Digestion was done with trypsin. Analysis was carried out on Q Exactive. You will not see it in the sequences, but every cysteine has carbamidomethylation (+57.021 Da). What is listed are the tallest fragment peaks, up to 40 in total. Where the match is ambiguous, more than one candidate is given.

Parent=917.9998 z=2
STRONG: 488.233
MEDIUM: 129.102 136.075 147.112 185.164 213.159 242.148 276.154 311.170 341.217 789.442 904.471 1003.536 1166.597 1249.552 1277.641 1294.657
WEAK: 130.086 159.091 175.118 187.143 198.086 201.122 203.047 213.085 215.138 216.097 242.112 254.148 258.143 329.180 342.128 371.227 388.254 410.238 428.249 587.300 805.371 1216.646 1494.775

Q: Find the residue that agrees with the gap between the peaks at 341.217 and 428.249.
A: Gap 87.032: serine (S), residue mass 87.032.

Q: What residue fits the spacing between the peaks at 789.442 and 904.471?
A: Taking the difference yields 115.029, in agreement with aspartate (D), residue mass 115.027.

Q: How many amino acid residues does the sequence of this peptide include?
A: Residue count: 17.

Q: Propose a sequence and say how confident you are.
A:
* VLQSLQYVDSSGAVQLK (very high)

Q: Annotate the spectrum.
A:
147.112 → y1
388.254 → y3
789.442 → y8
904.471 → y9
1003.536 → y10
1166.597 → y11
1294.657 → y12
1494.775 → y14
213.159 → b2
341.217 → b3
428.249 → b4
1277.641 → b12
129.102 → y1-H2O
130.086 → y1-NH3
371.227 → y3-NH3
410.238 → b4-H2O
185.164 → a2
198.086 → internal QS-H2O
201.122 → internal SL
216.097 → internal QS
242.148 → internal LQ
311.170 → internal LQS-H2O
329.180 → internal LQS
136.075 → immonium Y
Likely also present: LTGAGWGGCAVSMVPDEK (2+, m/z 917.93): b2 215.138, y2 276.154, y4 488.233, y5 587.300, y7 805.371, y12 1249.552